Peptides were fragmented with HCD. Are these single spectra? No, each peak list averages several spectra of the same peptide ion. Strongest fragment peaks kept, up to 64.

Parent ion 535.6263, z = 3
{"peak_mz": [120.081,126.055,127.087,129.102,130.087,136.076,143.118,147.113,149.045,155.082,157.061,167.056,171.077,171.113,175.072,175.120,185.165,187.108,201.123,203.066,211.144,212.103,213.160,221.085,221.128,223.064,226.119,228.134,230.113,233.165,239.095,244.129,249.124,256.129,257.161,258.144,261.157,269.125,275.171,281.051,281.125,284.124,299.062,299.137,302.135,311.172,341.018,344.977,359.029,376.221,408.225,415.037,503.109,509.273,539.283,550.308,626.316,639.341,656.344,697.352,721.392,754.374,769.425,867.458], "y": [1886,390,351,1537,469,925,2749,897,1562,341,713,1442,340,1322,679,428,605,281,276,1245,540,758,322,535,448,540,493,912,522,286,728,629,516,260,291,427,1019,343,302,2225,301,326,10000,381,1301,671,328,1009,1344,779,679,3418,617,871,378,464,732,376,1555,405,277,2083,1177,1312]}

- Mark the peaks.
  y1-H2O = 129.10, y1-NH3 = 130.09, imm(Y) = 136.08, a2 = 143.12, y1 = 147.11, b2 = 171.11, y2-H2O = 257.16, y2-NH3 = 258.14, int GPN = 269.13, y2 = 275.17, int PNS-H2O = 281.13, int PNS = 299.14, y3 = 376.22, y4 = 539.28, y5 = 626.32, b7 = 639.34, y6 = 697.35, b8-NH3 = 721.39, y7 = 754.37, y8 = 867.46

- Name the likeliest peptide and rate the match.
  #1 GILGPNSVLGASYTQK	very high, 99%

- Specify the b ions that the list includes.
  b2 and b7.

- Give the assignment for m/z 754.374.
  The m/z 754.374 peak is y7, meaning the last 7 residues (GASYTQK), charge 1+.

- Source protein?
  Phospholipase A1 (pldA, P0A921), residues 100 to 115.